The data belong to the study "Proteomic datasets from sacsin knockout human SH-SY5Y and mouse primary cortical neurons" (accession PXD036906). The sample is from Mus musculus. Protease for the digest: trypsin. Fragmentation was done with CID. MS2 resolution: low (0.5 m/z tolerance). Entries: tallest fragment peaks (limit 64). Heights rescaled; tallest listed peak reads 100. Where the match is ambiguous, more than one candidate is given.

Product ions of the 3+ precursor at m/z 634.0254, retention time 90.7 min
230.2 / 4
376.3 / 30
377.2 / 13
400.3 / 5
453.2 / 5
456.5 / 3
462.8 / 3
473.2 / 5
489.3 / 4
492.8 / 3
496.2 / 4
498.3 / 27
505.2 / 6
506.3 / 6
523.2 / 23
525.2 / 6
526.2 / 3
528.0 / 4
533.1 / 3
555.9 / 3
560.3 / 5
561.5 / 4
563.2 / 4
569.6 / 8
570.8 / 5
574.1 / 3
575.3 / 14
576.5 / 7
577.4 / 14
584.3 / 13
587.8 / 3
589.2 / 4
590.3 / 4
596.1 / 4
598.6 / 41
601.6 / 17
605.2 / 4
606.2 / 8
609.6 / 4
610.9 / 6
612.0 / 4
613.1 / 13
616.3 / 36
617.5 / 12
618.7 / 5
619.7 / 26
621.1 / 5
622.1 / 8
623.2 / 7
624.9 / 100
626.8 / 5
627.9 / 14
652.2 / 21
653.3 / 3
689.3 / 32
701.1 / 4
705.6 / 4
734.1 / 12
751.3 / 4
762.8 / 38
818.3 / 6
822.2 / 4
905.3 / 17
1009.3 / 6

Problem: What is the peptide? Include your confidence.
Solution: (tmt)-AVPSSFSPFVEFK(tmt)
Assignment confidence: very high
Competing matches: -

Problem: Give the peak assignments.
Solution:
m/z 376.3: y1
m/z 498.3: y6 2+
m/z 505.2: y2-H2O
m/z 523.2: y2
m/z 575.3: b9 2+
m/z 584.3: b4
m/z 624.9: b10 2+
m/z 627.9: precursor-H2O 3+
m/z 652.2: y3
m/z 689.3: b11 2+
m/z 762.8: b12 2+
m/z 818.3: b6
m/z 905.3: b7

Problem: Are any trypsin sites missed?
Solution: There are none.

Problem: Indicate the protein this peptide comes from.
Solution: Nuclear factor related to kappa-B-binding protein (Nfrkb, Q6PIJ4), residues 440 to 452.

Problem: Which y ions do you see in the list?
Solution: y1, y2, y3 and y6.